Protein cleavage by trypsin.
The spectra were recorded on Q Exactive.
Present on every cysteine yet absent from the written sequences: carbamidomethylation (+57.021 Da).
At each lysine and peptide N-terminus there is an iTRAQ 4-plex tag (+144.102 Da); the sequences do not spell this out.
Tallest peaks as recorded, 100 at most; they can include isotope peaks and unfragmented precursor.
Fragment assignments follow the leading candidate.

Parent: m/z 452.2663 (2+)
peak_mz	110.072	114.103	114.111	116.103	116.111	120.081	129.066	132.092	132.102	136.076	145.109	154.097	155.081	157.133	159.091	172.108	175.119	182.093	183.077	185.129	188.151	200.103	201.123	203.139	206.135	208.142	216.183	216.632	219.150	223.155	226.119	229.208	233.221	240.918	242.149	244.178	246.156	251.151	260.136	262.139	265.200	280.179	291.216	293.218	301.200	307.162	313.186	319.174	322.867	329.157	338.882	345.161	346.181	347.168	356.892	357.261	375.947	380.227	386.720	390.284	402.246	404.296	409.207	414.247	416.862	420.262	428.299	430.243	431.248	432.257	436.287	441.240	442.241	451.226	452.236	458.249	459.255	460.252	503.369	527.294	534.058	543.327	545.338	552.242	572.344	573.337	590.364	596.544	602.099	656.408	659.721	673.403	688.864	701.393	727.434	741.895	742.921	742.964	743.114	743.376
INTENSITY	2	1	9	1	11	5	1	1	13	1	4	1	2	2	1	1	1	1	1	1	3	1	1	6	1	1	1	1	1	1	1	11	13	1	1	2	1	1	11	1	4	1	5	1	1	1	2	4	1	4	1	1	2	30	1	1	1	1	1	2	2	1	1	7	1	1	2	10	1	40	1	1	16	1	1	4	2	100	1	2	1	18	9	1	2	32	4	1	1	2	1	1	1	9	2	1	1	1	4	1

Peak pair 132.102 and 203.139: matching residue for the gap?
Difference 71.037, in line with alanine (A) (residue mass 71.037).

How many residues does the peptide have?
Number of residues: 7.

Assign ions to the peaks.
- 132.102: y1 +L
- 203.139: y2 +A
- 260.136: b1 +D
- 347.168: b2 +S
- 460.252: b3 +L
- 573.337: b4 +I
- 701.393: b5 +Q
- 185.129: y2-H2O
- 313.186: y3-H2O
- 329.157: b2-H2O
- 442.241: b3-H2O
- 319.174: a2
- 432.257: a3
- 545.338: a4
- 673.403: a5
- 172.108: internal-QA-CO
- 200.103: internal-QA
- 201.123: internal-SL
- 242.149: internal-IQ
- 145.109: tag ion
- 114.103: reporter
- 114.111: reporter
- 116.103: reporter
- 116.111: reporter

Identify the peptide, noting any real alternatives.
DSLIQAL - near certain, 99%